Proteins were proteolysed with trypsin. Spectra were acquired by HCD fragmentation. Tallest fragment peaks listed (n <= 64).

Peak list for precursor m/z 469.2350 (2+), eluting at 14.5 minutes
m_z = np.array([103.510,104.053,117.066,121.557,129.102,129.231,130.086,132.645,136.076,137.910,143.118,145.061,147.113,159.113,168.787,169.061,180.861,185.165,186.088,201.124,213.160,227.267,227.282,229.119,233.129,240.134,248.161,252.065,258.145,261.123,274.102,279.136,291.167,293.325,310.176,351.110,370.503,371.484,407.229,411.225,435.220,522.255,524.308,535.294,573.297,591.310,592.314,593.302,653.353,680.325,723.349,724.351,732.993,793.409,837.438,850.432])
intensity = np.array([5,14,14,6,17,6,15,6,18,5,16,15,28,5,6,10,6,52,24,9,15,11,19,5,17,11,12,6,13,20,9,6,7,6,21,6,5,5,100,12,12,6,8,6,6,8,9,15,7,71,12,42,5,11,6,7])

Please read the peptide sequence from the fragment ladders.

A neutral mass of 936.455 Da follows from the precursor at m/z 469.2350 with charge 2+.

y ions in order from the C-terminus, measured from water plus a proton (19.018):
y1 147.113: +128.095 = K
y2 310.176: +163.063 = Y
y3 407.229: +97.053 = P
y4 522.255: +115.026 = D
y6 680.325: +158.070 = a gap that fits A + S, or G + T (order open)
y7 793.409: +113.084 = L/I
y8 850.432: +57.023 = G
Beyond the last y ion, up to the whole peptide (MH+): 87.03 = S

With a proton (1.007) as the starting point, the b ladder from the N-terminus reads:
b2 145.061: +144.054 = a gap that fits G + S (order open)
b3 258.145: +113.084 = L/I

Sequence with mass gaps: SGL[158.070 Da]DPYK. L stands for leucine or isoleucine, which have the same mass.

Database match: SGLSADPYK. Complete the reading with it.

- SA: calculated 158.069, observed 158.070
Its calculated mass is 936.455 Da, and the precursor gives 936.455.

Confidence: 99%
Peaks accounted for: 407.229: y3, 680.325: y6, 147.113: y1, 310.176: y2, 261.123: PY internal, 136.076: immonium Y, 233.129: PY-28 internal, 129.102: y1-18, 130.086: y1-17, 145.061: b2, 117.066: a2, 258.145: b3, 240.134: b3-18, 793.409: y7, 274.102: SAD internal, 201.124: LS internal, 850.432: y8, 522.255: y4